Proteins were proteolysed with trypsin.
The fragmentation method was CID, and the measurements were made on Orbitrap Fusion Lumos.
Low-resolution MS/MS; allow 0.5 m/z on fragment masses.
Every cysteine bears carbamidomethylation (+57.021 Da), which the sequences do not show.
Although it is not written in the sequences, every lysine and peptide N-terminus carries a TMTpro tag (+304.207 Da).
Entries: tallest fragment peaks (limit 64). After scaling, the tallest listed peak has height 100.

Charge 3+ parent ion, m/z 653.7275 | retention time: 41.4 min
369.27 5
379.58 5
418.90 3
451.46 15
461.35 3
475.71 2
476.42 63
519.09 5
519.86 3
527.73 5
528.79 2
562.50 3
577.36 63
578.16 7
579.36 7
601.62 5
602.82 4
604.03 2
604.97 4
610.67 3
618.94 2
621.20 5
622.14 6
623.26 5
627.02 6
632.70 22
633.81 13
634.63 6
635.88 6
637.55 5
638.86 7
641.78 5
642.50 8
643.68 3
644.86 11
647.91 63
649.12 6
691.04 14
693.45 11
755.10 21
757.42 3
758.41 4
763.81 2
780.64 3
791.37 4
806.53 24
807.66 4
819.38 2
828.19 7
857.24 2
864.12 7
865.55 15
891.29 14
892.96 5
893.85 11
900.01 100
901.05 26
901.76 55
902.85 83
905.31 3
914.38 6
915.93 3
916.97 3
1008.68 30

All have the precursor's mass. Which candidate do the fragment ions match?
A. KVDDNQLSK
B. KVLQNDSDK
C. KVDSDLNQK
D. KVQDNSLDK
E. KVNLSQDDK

Candidate C. Totals of matched b and y ions: 8 for A, 6 for B, 15 for C, 5 for D and 6 for E.

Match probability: 0.99
Marked peaks: {"y1+": 451.46, "y5++": 461.35, "b3++": 476.42, "b5++": 577.36, "prec-H2O+++": 647.91, "b7++": 691.04, "y3+": 693.45, "b8++": 755.10, "y4+": 806.53, "y4+ iso1": 807.66, "y6+": 1008.68}